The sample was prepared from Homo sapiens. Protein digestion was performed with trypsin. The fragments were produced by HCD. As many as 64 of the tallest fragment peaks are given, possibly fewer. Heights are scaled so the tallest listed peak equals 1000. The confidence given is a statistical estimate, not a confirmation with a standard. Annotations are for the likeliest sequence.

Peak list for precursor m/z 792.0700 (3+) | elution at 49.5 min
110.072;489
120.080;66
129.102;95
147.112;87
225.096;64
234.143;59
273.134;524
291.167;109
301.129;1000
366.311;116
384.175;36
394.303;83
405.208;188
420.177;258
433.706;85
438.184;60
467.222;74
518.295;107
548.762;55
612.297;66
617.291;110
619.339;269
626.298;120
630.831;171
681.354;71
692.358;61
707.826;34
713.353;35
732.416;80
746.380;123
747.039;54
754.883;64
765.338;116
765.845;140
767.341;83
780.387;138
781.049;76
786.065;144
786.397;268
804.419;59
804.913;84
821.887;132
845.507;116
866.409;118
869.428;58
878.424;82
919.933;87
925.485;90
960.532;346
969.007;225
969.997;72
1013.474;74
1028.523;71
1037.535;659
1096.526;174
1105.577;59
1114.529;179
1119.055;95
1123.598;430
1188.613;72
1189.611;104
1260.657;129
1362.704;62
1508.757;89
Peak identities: 147.112 [y1+], 234.143 [y2+], 291.167 [y3+], 405.208 [y4+], 518.295 [y5+], 619.339 [y6+], 732.416 [y7+], 845.507 [y8+], 960.532 [y9+], 1123.598 [y10+], 1260.657 [y11+], 630.831 [y11++], 681.354 [y12++], 1508.757 [y13+], 754.883 [y13++], 804.419 [y14++], 925.485 [y16++], 969.007 [y17++], 1037.535 [y18++], 1119.055 [y19++], 301.129 [b2+], 438.184 [b3+], 767.341 [b6+], 384.175 [b6++], 866.409 [b7+], 433.706 [b7++], 1013.474 [b8+], 1114.529 [b9+], 626.298 [b10++], 707.826 [b11++], 765.338 [b12++], 821.887 [b13++], 878.424 [b14++], 129.102 [y1-H2O+], 1105.577 [y10-H2O+], 746.380 [y13-NH3++], 1028.523 [y18-H2O++], 420.177 [b3-H2O+], 1096.526 [b9-H2O+], 548.762 [b9-H2O++], 617.291 [b10-H2O++], 869.428 [b14-H2O++], 919.933 [b15-H2O++], 273.134 [a2+], 786.065 [precursor-H2O+++], 786.397 [precursor-NH3+++], 225.096 [internal-HS], 467.222 [internal-HSIE], 110.072 [imm(H)], 120.080 [imm(F)], 765.845 [b12++ isotope]
Plausible peptides:
1) HYHSIEVFTHYDLLTLNGSK, probability 99%
Modified residues: none
Protein: Lysyl oxidase homolog 4 (LOXL4, Q96JB6)
Species: Homo sapiens
Precursor neutral mass: 2373.188 Da
Residues whose order the peaks leave open: I5-E6